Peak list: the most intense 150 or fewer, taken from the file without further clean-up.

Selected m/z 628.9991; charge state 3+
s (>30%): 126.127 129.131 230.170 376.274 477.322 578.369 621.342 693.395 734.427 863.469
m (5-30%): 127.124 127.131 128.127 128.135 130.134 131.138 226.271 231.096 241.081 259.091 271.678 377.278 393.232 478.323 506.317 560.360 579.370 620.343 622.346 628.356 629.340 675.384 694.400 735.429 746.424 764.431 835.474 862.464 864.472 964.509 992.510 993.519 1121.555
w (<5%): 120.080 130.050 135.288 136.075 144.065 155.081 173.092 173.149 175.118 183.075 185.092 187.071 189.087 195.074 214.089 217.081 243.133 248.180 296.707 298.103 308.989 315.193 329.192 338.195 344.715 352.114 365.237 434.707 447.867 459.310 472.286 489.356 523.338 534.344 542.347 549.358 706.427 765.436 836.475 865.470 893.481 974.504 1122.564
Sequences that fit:
#1 [+229.1629]-YLDLEEEADTTK[+229.1629]	99%
Modified residues: a TMT 6/10/11-plex tag on the N-terminus and a TMT 6/10/11-plex tag on K12
Chemical formula: C77[13C]8H135N15[15N]2O30
Calculated monoisotopic mass: 1883.9770 Da
Precursor error: -0.8 ppm
Explained intensity: 88%
Bonds covered: 11 of 11
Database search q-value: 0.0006
Source protein: BAG family molecular chaperone regulator 5 (BAG5, Q9UL15)
Position in protein: 255-266
Residues whose order the peaks leave open: none
Fragment assignments:
621.34: b3
863.47: b5
734.43: b4
477.32: y2
376.27: y1
693.40: y4
578.37: y3
230.17: cleaved tag
126.13: reporter ion
129.13: reporter ion
992.51: b6
130.13: reporter ion
622.35: b3 iso1
131.14: reporter ion
864.47: b5 iso1
241.08: EE-H2O internal
128.14: reporter ion
259.09: EE internal
127.13: reporter ion
764.43: y5
993.52: b6 iso1
393.23: b1
675.38: y4-H2O
735.43: b4 iso1
127.12: reporter ion
128.13: reporter ion
835.47: a5
506.32: b2
478.32: y2 iso1
1121.56: b7
377.28: y1 iso1
746.42: y5-H2O
579.37: y3 iso1
694.40: y4 iso1
560.36: y3-H2O
231.10: EE-CO internal
459.31: y2-H2O
893.48: y6
765.44: y5 iso1
706.43: a4
1122.56: b7 iso1
836.48: a5 iso1
189.09: DT-CO internal
338.20: y4-H2O^2
217.08: DT internal
365.24: a1
865.47: b5 iso2
243.13: LE internal
136.08: immonium Y
974.50: b6-H2O
187.07: AD internal

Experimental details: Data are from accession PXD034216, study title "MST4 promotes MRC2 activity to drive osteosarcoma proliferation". Organism(s): Homo sapiens. Recorded for this sample: strain: SaOS-2; material: osteosarcoma cells; tmt mix: MST4 overexpression and empty vector control, three replicates each. Protease for the digest: trypsin. The instrument in this experiment was Orbitrap Fusion; ions were fragmented by HCD.